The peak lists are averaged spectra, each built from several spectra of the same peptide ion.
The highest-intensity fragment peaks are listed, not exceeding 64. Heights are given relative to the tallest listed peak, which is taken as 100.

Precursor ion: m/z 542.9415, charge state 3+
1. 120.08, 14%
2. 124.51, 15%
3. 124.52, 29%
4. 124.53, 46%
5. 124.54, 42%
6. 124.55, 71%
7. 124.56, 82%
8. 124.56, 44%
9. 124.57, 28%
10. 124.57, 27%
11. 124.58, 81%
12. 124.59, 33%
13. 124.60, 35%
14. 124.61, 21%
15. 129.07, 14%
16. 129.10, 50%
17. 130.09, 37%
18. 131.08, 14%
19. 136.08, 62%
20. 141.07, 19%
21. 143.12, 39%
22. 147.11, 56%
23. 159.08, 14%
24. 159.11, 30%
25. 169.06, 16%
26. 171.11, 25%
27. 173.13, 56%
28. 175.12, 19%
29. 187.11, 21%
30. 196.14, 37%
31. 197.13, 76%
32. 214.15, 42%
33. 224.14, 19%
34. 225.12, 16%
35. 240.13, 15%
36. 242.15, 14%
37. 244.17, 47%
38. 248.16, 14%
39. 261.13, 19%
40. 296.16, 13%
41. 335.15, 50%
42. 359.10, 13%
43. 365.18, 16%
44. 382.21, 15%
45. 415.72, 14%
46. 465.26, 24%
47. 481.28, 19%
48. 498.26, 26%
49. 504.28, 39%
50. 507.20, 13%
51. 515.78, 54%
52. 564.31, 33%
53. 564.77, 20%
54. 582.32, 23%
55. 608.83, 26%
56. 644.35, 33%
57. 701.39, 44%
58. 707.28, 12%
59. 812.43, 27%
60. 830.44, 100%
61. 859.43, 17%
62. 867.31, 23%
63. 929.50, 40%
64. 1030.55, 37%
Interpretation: QLASVTVEDS(ph)RTLK (0.80); QLASVTVEDSRT(ph)LK (0.15)
Localization is not certain.
Source protein: Ribosome-recycling factor (frr, P0A805) | Location: 53-66
Fragment annotation under the best match:
1. 120.08, 14% [?]
2. 124.51, 15% [?]
3. 124.52, 29% [?]
4. 124.53, 46% [?]
5. 124.54, 42% [?]
6. 124.55, 71% [?]
7. 124.56, 82% [?]
8. 124.56, 44% [?]
9. 124.57, 28% [?]
10. 124.57, 27% [?]
11. 124.58, 81% [?]
12. 124.59, 33% [?]
13. 124.60, 35% [?]
14. 124.61, 21% [?]
15. 129.07, 14% [?]
16. 129.10, 50% [y1-18]
17. 130.09, 37% [y1-17]
18. 131.08, 14% [?]
19. 136.08, 62% [?]
20. 141.07, 19% [?]
21. 143.12, 39% [?]
22. 147.11, 56% [y1]
23. 159.08, 14% [?]
24. 159.11, 30% [?]
25. 169.06, 16% [?]
26. 171.11, 25% [?]
27. 173.13, 56% [?]
28. 175.12, 19% [?]
29. 187.11, 21% [?]
30. 196.14, 37% [?]
31. 197.13, 76% [?]
32. 214.15, 42% [a2]
33. 224.14, 19% [b2-18]
34. 225.12, 16% [b2-17]
35. 240.13, 15% [?]
36. 242.15, 14% [b2]
37. 244.17, 47% [?]
38. 248.16, 14% [?]
39. 261.13, 19% [?]
40. 296.16, 13% [b3-17]
41. 335.15, 50% [?]
42. 359.10, 13% [?]
43. 365.18, 16% [?]
44. 382.21, 15% [b4-18]
45. 415.72, 14% [y7-98^2]
46. 465.26, 24% [y8-98^2]
47. 481.28, 19% [b5-18]
48. 498.26, 26% [?]
49. 504.28, 39% [?]
50. 507.20, 13% [?]
51. 515.78, 54% [y9-98^2]
52. 564.31, 33% [?]
53. 564.77, 20% [y9^2]
54. 582.32, 23% [b6-18]
55. 608.83, 26% [y11-98^2]
56. 644.35, 33% [y12-98^2]
57. 701.39, 44% [y6-98]
58. 707.28, 12% [?]
59. 812.43, 27% [?]
60. 830.44, 100% [y7-98]
61. 859.43, 17% [?]
62. 867.31, 23% [?]
63. 929.50, 40% [y8-98]
64. 1030.55, 37% [y9-98]

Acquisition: The sample material stems from Escherichia coli. Method used for fragmentation: HCD.